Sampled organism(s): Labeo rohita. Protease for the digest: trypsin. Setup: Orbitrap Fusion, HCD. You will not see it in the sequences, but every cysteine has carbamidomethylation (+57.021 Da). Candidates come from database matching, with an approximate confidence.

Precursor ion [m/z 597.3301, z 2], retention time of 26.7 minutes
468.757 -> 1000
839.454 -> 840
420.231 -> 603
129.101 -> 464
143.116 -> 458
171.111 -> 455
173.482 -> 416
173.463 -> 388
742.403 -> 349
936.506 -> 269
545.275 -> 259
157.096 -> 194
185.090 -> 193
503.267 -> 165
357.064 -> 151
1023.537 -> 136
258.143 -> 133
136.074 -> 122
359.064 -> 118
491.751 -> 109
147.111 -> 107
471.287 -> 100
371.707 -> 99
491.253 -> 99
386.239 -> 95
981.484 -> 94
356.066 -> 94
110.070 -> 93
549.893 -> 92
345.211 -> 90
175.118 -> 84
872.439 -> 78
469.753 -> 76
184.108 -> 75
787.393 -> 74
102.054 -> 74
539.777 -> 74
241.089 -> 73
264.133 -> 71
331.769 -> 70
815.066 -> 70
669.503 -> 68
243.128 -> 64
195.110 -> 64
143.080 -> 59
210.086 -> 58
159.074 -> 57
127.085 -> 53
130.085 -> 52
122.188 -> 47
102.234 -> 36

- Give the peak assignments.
  * 147.111 = y1
* 345.211 = y3
* 742.403 = y7
* 371.707 = y7 2+
* 839.454 = y8
* 420.231 = y8 2+
* 936.506 = y9
* 468.757 = y9 2+
* 1023.537 = y10
* 171.111 = b2
* 258.143 = b3
* 129.101 = y1-H2O
* 130.085 = y1-NH3
* 503.267 = y10-H2O 2+
* 143.116 = a2
* 157.096 = internal-SP-CO
* 159.074 = internal-AS
* 185.090 = internal-SP
* 195.110 = internal-PP

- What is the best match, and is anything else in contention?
  VASPPPTAQPTK
ID confidence: 0.99